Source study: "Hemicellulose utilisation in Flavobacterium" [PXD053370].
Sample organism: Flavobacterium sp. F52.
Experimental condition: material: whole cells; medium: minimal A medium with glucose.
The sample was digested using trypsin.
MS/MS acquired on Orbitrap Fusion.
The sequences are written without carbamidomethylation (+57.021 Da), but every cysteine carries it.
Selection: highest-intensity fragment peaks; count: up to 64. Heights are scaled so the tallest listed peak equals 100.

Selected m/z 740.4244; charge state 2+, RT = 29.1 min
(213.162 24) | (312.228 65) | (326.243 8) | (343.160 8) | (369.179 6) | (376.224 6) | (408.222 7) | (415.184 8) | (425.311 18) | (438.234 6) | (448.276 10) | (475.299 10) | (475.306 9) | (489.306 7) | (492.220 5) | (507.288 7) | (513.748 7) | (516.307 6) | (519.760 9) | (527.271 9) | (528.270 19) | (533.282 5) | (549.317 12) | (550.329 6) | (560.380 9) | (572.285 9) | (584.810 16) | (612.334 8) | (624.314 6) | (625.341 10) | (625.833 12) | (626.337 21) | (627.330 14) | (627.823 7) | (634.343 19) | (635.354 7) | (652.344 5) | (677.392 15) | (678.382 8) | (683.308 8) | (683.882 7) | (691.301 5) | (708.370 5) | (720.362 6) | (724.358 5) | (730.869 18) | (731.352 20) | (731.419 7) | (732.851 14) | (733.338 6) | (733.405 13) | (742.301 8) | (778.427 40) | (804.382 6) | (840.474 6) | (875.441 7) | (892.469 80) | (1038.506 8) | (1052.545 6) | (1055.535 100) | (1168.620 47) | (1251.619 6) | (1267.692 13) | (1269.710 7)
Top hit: LVVIYNTQTTTVK
How sure: 99%
Also possible: n/a
Modified residues: none | Molecular formula: C67H114N16O21 | Monoisotopic mass: 1478.8344 Da | Precursor mass error: -0.1 ppm | Bonds covered: 8 of 12 | From protein: Por secretion system C-terminal sorting domain-containing protein (SAMN02927916_3875, A0ABY0M0V5) | Protein positions: 836-848
Peak assignments:
(213.162 24) (b2) | (312.228 65) (b3) | (326.243 8) (none) | (343.160 8) (none) | (369.179 6) (none) | (376.224 6) (int. VIY) | (408.222 7) (none) | (415.184 8) (none) | (425.311 18) (b4) | (438.234 6) (none) | (448.276 10) (y4) | (475.299 10) (none) | (475.306 9) (none) | (489.306 7) (none) | (492.220 5) (none) | (507.288 7) (none) | (513.748 7) (none) | (516.307 6) (none) | (519.760 9) (y9-NH3^2+) | (527.271 9) (none) | (528.270 19) (y9^2+) | (533.282 5) (none) | (549.317 12) (y5) | (550.329 6) (none) | (560.380 9) (none) | (572.285 9) (none) | (584.810 16) (y10^2+) | (612.334 8) (none) | (624.314 6) (none) | (625.341 10) (y11-H2O^2+) | (625.833 12) (y11-NH3^2+) | (626.337 21) (none) | (627.330 14) (none) | (627.823 7) (none) | (634.343 19) (y11^2+) | (635.354 7) (none) | (652.344 5) (none) | (677.392 15) (none) | (678.382 8) (none) | (683.308 8) (none) | (683.882 7) (y12^2+) | (691.301 5) (none) | (708.370 5) (none) | (720.362 6) (none) | (724.358 5) (none) | (730.869 18) (none) | (731.352 20) (none) | (731.419 7) (precursor-H2O^2+) | (732.851 14) (none) | (733.338 6) (none) | (733.405 13) (none) | (742.301 8) (none) | (778.427 40) (y7) | (804.382 6) (none) | (840.474 6) (none) | (875.441 7) (y8-NH3) | (892.469 80) (y8) | (1038.506 8) (y9-NH3) | (1052.545 6) (none) | (1055.535 100) (y9) | (1168.620 47) (y10) | (1251.619 6) (none) | (1267.692 13) (y11) | (1269.710 7) (none)